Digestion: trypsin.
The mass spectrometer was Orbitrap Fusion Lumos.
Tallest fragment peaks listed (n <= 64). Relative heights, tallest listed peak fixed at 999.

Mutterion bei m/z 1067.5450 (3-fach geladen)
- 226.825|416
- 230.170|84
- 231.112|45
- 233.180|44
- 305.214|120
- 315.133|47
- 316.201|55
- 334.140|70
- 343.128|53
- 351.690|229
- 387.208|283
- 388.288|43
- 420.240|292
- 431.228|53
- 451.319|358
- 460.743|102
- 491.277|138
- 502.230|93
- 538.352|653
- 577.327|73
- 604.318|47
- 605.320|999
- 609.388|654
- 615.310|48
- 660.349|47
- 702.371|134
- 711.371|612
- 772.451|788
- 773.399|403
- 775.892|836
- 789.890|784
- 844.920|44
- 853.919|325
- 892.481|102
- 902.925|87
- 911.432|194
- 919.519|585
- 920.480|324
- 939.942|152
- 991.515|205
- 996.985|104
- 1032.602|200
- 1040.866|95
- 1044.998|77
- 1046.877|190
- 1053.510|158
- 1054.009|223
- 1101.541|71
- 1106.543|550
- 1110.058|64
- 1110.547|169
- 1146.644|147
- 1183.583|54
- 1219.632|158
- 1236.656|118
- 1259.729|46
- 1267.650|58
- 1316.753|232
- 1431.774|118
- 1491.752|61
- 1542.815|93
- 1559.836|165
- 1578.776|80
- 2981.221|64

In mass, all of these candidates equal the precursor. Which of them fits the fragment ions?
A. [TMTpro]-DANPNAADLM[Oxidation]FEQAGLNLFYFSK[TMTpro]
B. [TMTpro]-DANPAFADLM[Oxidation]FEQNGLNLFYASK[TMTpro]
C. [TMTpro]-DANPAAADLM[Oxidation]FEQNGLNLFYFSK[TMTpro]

Answer: B, [TMTpro]-DANPAFADLM[Oxidation]FEQNGLNLFYASK[TMTpro]. b and y ions matched: 6 for A, 17 for B and 7 for C.

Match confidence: 0.99
Annotated peaks: 305.214 cleaved tag; 334.140 int FAD; 420.240 b1+; 451.319 y1+; 491.277 b2+; 502.230 int PAFAD; 538.352 y2+; 577.327 a3+; 605.320 b3+; 609.388 y3+; 615.310 int PAFADL; 702.371 b4+; 772.451 y4+; 892.481 a6+; 919.519 y5+; 920.480 b6+; 991.515 b7+; 1032.602 y6+; 1106.543 b8+; 1146.644 y7+; 1219.632 b9+; 1259.729 y8+; 1316.753 y9+; 1578.776 b12-CH4SO+